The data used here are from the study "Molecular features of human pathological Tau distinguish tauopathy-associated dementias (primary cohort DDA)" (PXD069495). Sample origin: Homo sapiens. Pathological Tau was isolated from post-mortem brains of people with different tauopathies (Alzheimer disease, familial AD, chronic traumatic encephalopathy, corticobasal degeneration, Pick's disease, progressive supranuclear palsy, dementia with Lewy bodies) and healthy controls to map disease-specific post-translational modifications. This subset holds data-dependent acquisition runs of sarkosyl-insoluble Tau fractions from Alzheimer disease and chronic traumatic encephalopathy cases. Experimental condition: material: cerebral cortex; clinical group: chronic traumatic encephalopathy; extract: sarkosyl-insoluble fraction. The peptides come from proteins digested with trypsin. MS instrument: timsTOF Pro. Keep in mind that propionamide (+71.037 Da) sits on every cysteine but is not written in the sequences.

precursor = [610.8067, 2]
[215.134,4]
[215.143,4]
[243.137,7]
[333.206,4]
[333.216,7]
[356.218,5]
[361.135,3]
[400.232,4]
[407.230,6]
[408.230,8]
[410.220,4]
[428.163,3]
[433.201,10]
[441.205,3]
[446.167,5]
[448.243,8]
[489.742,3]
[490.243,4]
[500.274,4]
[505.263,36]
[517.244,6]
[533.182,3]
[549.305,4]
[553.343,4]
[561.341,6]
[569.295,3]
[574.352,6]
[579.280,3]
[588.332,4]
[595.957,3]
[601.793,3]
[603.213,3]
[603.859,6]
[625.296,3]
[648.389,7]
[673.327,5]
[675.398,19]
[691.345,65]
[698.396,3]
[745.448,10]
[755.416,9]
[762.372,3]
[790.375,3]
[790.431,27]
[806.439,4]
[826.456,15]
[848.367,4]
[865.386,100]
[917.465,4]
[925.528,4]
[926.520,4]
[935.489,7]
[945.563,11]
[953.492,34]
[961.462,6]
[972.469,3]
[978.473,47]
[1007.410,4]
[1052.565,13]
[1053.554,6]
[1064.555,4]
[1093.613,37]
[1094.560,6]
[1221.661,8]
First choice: ELICWGDSVK (near certain)
PTMs: only the fixed ones | Elemental formula: C54H85N13O17S | Precursor mass error: +6.7 ppm | Share of listed intensity explained: 49% | Bond coverage: 6 of 9 | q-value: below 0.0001 | Protein: Glycogen debranching enzyme (AGL, P35573) | Protein positions: 483-492 | Species: Homo sapiens
Ions assigned: 215.14 -> a2 | 243.14 -> b2 | 333.22 -> y3 | 356.22 -> b3 | 361.14 -> int. CW | 433.20 -> y7^2 | 446.17 -> int. WGDS | 448.24 -> y4 | 489.74 -> y8^2 | 490.24 -> y8^2+i | 505.26 -> y5 | 533.18 -> int. CWGD | 601.79 -> parent-H2O^2 | 673.33 -> y6-H2O | 691.35 -> y6 | 848.37 -> y7-NH3 | 865.39 -> y7 | 961.46 -> y8-NH3 | 978.47 -> y8